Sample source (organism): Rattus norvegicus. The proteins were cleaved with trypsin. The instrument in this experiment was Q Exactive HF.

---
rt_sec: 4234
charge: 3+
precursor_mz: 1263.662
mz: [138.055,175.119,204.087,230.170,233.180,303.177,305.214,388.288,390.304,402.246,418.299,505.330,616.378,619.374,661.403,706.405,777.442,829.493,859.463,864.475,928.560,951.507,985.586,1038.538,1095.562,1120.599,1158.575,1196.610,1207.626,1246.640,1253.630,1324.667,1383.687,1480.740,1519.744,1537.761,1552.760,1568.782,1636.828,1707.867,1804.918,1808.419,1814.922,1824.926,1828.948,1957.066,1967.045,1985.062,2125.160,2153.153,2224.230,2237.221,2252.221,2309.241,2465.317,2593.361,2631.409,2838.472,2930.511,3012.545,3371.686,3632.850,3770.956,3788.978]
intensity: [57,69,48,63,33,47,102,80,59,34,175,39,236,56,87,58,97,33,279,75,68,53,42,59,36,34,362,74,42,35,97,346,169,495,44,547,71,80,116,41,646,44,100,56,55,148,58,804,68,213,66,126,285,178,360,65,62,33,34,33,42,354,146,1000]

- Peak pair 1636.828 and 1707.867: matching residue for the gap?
  Here the gap is 71.039, a match for alanine (A) with its residue mass of 71.037.

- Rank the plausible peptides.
  [+304.2071]-ISNSASSSGTGAPMK[+304.2071]PAVGPPQPSDQDTLVQR 99%

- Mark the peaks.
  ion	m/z
parent	3788.978
b15	1985.062
y17	1804.918
y14	1537.761
y13	1480.740
y10	1158.575
y20	2465.317
b12	1324.667
b18	2252.221
y7	859.463
y5	616.378
b17	2153.153
b19	2309.241
b1	418.299
y12	1383.687
a15	1957.066
y18	2237.221
y15	1636.828
intact tag	305.214
b5	777.442
b11	1253.630
PMK[+304.2071] internal	661.403
b6	864.475
b10	1196.610
b14	1552.760
y1	175.119
PMK[+304.2071]PAV internal	928.560
a17	2125.160
a18	2224.230
y22	2593.361
b22	2631.409
a1	390.304
b8	1038.538
b4	706.405
b15-18	1967.045
b3	619.374
b7	951.507
y2	303.177
y14-18	1519.744
y31	3371.686
y16	1707.867
b2	505.330
b9	1095.562
b25	2930.511
y3	402.246
y25	2838.472
y27	3012.545
PMK[+304.2071]PA internal	829.493

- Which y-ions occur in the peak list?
  y1, y2, y3, y5, y7, y10, y12, y13, y14, y15, y16, y17, y18, y20, y22, y25, y27 and y31.